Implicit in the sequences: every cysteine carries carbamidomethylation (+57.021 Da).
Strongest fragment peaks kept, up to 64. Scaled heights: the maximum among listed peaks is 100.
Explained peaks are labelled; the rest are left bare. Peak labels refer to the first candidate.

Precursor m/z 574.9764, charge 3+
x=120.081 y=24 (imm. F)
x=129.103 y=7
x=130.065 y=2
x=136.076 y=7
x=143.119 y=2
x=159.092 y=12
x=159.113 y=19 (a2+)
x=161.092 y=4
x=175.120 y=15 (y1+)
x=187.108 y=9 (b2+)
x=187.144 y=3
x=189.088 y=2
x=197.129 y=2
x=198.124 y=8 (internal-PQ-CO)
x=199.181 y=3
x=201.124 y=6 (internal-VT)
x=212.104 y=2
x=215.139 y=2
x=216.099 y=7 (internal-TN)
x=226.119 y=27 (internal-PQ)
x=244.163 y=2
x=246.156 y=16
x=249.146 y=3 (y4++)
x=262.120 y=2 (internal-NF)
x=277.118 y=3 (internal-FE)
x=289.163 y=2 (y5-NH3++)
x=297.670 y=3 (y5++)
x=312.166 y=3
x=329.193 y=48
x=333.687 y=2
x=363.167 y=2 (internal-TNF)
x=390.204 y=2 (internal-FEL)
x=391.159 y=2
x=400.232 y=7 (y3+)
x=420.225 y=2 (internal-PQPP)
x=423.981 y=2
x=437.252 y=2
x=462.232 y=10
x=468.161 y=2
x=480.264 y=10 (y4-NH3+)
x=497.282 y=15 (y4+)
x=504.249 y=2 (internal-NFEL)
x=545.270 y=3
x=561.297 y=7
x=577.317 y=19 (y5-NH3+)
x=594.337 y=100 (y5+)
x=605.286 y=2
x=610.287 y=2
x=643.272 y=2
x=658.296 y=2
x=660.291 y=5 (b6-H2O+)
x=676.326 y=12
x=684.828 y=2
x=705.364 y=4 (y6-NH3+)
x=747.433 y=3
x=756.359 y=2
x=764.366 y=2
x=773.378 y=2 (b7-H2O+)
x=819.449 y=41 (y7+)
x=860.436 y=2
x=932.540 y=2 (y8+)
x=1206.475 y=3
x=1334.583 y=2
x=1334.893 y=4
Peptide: SVTNFELLPQPPPQR (0.99)
Elemental formula: C78H123N21O23; Theoretical neutral mass: 1721.9101 Da; Matched intensity: 65%; Backbone bonds with an ion: 7 of 14; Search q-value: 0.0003; Residues the ladder does not order: S1-V2, T3-L7, P9-Q10, P13-Q14

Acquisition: The sample was taken from Verticillium dahliae JR2. Recorded for this sample: strain: JR2; material: mycelium; medium: potato dextrose medium; time: 72 h growth; extract: GFP-Trap affinity pull-down. The protease here was trypsin. Spectrometer: Q Exactive HF. Multiply charged fragments may be listed at their singly charged m/z, since the data were charge-deconvoluted.